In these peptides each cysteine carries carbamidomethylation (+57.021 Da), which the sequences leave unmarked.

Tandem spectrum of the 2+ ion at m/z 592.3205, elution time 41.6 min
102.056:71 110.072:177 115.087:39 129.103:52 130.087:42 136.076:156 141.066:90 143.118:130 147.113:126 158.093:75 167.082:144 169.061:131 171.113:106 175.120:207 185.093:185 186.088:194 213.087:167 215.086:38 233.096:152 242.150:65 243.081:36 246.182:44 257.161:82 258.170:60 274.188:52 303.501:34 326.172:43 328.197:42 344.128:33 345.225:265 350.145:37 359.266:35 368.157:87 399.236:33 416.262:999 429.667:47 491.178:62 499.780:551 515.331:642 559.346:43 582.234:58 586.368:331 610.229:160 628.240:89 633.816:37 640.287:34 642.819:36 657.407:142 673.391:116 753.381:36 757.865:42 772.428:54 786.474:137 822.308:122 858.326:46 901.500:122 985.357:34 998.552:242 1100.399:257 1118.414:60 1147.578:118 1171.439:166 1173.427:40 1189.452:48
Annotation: no assignments
Match: no confident match
Observed mass: 1182.626 Da

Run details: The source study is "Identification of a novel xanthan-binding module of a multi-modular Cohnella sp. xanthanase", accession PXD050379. The sample analysed here came from Cohnella sp. The peptides result from digestion with trypsin. Instrument: Q Exactive HF; fragmentation: HCD.